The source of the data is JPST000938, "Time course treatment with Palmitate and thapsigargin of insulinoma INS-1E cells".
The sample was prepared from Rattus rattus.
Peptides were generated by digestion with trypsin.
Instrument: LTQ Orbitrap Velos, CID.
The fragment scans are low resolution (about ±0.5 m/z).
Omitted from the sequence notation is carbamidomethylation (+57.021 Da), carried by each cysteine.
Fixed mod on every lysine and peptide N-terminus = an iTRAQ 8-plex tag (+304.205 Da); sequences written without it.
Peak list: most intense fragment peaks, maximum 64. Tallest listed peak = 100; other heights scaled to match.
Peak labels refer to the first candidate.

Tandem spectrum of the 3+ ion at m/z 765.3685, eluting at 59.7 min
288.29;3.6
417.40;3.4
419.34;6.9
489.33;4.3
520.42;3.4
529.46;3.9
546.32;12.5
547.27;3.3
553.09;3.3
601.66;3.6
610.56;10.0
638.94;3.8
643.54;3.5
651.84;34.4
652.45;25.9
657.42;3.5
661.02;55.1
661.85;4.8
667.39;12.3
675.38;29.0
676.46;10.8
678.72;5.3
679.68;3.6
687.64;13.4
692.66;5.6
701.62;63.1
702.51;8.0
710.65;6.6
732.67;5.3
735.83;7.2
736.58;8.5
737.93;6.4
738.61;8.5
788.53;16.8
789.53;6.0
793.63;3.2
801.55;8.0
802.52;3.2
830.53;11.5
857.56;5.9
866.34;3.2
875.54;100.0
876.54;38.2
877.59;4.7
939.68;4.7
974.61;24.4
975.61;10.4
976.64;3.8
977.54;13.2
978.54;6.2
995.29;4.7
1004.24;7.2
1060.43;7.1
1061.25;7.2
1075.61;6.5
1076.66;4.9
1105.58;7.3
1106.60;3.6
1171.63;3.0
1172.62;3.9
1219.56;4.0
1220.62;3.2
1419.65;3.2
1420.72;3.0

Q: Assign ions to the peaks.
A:
y(2) +LR 288.29
y(3) +E 417.40
y(4) +E 546.32
y(5) +E 675.38
y(6) +L 788.53
y(7) +S 875.54
y(8) +V 974.61
y(9) +T 1075.61
b(1) +N 419.34
b(2) +T 520.42
b(3) +M[Oxidation] 667.39
b(4) +Y 830.53
b(5) +M[Oxidation] 977.54
b(6) +Q 1105.58
b(7) +N 1219.56
b(7)++ 610.56
b(8)++ +T 661.02
b(9) +V 1419.65
b(13)++ 939.68
y(5)-H2O 657.42
y(7)-H2O 857.56
y(10)-H2O 1171.63
y(10)-NH3 1172.62
b(8)-H2O++ 651.84
b(9)-H2O++ 701.62
b(11)-H2O++ 801.55
y(4) isotope 547.27
y(5) isotope 676.46
y(6) isotope 789.53
y(7) isotope 876.54
y(8) isotope 975.61
b(5) isotope 978.54
y(9) isotope 1076.66
b(6) isotope 1106.60
b(7) isotope 1220.62
b(9) isotope 1420.72

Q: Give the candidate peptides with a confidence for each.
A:
  NTM[Oxidation]YM[Oxidation]QNTVSLEEELR (confidence 0.99)

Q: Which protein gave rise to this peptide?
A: Protein Hook homolog 3 (Hook3, A0A8I5ZWS4, Rattus norvegicus), residues 344 to 359; number of other genes with the same peptide: 1.

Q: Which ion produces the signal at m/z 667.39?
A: m/z 667.39, ion b(3), the first 3 residues (NTM), charge 1+.